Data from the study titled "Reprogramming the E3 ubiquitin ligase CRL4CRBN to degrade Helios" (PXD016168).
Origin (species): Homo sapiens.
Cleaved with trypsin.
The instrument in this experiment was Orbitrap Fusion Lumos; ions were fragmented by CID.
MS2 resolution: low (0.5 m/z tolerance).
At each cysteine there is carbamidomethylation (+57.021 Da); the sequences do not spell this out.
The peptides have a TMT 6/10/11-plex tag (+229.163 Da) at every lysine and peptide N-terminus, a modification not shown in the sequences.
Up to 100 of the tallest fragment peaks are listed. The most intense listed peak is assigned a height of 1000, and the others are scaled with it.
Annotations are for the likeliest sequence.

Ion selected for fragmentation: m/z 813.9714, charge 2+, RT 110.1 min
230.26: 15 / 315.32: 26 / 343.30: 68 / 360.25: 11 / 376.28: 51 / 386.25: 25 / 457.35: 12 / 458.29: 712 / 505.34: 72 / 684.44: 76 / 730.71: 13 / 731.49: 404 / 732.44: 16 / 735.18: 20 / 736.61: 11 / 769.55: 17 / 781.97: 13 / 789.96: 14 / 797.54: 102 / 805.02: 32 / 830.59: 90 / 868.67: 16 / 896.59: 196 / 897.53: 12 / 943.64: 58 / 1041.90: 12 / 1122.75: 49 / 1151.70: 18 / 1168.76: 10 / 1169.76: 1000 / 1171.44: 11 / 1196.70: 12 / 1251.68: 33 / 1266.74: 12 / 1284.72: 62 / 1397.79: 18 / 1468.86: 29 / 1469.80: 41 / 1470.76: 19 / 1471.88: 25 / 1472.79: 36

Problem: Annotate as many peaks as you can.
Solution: y_1 = 376.28, y_2 = 505.34, y_4 = 731.49, y_5 = 830.59, y_6 = 943.64, y_8 = 1169.76, y_9 = 1284.72, b_1 = 343.30, b_2 = 458.29, b_4 = 684.44, b_5 = 797.54, b_6 = 896.59, b_8 = 1122.75, b_9 = 1251.68, y_8-H2O = 1151.70, y_9-H2O = 1266.74, a_1 = 315.32, p-H2O++ = 805.02, y_4 isotope = 732.44, b_6 isotope = 897.53

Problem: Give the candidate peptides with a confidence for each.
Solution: LDPEIVPEEK - 99%